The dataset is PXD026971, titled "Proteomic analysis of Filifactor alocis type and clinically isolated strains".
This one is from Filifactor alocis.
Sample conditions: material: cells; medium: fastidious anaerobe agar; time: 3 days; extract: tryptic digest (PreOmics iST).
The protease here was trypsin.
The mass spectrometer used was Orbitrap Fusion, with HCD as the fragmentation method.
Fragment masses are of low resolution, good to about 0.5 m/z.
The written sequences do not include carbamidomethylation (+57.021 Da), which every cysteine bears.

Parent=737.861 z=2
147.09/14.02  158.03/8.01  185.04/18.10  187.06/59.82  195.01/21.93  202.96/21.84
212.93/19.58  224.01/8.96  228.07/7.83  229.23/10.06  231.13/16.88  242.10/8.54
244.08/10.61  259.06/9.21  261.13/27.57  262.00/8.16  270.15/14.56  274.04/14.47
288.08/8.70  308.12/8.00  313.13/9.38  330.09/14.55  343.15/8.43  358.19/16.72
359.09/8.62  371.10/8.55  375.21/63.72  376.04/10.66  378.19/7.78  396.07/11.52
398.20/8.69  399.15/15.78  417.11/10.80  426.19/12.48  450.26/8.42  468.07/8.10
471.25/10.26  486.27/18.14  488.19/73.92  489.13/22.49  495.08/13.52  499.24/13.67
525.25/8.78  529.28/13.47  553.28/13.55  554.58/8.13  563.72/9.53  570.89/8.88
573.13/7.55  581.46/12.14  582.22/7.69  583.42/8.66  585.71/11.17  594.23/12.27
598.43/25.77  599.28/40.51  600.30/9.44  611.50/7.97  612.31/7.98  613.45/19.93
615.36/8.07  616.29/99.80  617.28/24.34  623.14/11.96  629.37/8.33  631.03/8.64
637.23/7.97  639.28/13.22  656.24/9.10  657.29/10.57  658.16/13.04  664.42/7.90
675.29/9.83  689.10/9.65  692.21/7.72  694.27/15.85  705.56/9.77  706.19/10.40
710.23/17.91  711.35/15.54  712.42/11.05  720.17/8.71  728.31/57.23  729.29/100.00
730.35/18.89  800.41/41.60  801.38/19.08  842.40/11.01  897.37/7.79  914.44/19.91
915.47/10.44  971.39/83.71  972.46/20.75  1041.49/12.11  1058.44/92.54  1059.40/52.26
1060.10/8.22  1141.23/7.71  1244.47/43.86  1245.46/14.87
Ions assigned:
| m/z | ion |
|---|---|
| 147.09 | y1 |
| 261.13 | y2 |
| 375.21 | y3 |
| 488.19 | y4 |
| 616.29 | y5 |
| 800.41 | y7 |
| 914.44 | y8 |
| 971.39 | y9 |
| 1058.44 | y10 |
| 594.23 | y11^2 |
| 1244.47 | y12 |
| 231.13 | b2 |
| 288.08 | b3 |
| 417.11 | b4 |
| 675.29 | b7 |
| 244.08 | y2-17 |
| 599.28 | y5-17 |
| 897.37 | y8-17 |
| 1041.49 | y10-17 |
| 664.42 | y13-18^2 |
| 212.93 | b2-18 |
| 399.15 | b4-18 |
| 658.16 | b7-17 |
| 202.96 | a2 |
| 376.04 | y3 13C |
| 489.13 | y4 13C |
| 600.30 | y5-17 13C |
| 617.28 | y5 13C |
| 801.38 | y7 13C |
| 915.47 | y8 13C |
| 972.46 | y9 13C |
| 1059.40 | y10 13C |
| 1245.46 | y12 13C |
Putative peptide: ETGESGNAIQLNNK
P(correct): 0.99
Modifications: none | Molecular formula: C59H99N19O25 | Bonds covered: 11 of 13 | Protein: LPXTG-motif cell wall anchor domain protein (HMPREF0389_01750, E8RK80) | Protein's organism: Filifactor alocis